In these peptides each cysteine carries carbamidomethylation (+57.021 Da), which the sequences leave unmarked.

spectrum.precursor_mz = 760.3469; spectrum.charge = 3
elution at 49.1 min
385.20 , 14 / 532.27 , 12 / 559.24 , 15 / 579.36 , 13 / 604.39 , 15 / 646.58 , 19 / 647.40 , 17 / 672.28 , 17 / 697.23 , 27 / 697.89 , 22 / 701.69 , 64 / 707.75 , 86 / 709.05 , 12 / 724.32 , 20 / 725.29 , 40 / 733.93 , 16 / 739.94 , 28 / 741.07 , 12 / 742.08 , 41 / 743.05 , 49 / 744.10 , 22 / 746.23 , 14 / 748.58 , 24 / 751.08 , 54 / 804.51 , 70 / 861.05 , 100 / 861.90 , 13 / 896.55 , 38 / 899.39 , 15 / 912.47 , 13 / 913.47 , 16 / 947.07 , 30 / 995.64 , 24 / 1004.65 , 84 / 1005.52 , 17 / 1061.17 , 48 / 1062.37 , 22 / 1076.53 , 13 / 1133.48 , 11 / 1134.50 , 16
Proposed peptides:
  SAIDTALVDGECNTMEKPGDR, 0.99
Modifications: only the fixed ones
Molecular formula: C91H151N27O37S2
Monoisotopic mass: 2278.0206 Da
Precursor error: -0.7 ppm
Share of listed intensity explained: 49%
Bonds covered: 9 of 20
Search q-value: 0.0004
Explained peaks:
559.24 → b6
604.39 → y10^2
672.28 → b7
697.23 → y12^2
707.75 → y19^3
724.32 → b14^2
804.51 → y14^2
861.05 → y15^2
896.55 → y16^2
947.07 → y17^2
995.64 → b19^2 or y18-H2O^2
1004.65 → y18^2
1061.17 → y19^2

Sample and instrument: Cleavage enzyme: trypsin. Peptide fragmentation: CID. Fragment masses are of low resolution, good to about 0.5 m/z.